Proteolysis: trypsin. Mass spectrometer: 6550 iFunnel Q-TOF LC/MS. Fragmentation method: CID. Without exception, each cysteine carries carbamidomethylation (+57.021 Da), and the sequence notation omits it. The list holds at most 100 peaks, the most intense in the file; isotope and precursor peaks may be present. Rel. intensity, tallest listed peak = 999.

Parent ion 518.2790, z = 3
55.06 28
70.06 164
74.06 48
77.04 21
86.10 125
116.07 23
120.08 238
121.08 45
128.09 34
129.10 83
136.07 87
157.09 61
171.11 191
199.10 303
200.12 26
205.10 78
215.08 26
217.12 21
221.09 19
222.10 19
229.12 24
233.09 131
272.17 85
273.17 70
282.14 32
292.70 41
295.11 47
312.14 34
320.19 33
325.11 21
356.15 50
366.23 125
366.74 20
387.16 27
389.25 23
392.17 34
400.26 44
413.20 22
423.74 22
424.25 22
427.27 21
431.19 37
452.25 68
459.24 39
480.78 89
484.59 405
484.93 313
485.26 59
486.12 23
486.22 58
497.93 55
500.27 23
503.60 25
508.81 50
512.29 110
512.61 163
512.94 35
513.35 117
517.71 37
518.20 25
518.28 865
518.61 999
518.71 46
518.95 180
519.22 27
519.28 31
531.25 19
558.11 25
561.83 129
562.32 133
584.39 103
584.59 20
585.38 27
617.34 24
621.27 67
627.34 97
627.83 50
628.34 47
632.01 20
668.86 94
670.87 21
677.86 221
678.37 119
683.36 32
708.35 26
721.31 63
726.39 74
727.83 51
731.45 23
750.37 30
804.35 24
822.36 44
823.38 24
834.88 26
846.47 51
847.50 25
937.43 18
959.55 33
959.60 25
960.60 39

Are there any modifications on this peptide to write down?
The answer is no.

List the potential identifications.
TPTMYLDFALKPR
Assignment confidence: confident

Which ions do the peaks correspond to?
70.06 = imm. P; 74.06 = a1; 86.10 = imm. L/I; 120.08 = imm. F; 121.08 = imm. F 13C; 136.07 = imm. Y; 171.11 = a2; 199.10 = b2; 229.12 = int(LD); 272.17 = y2; 282.14 = b3-H2O; 292.70 = y5 2+; 366.23 = y6 2+; 400.26 = y3; 423.74 = y7 2+; 431.19 = b4; 484.59 = y12 3+; 484.93 = y12 3+ 13C; 512.61 = parent-NH3 3+; 513.35 = y4; 518.28 = parent 3+; 518.61 = parent 3+ 13C; 518.95 = parent 3+ 13C2; 519.28 = parent 3+ 13C3; 561.83 = y9 2+; 584.39 = y5; 627.34 = y10 2+; 668.86 = y11-H2O 2+; 677.86 = y11 2+; 726.39 = y12 2+; 731.45 = y6; 804.35 = b7-H2O; 822.36 = b7; 846.47 = y7; 959.55 = y8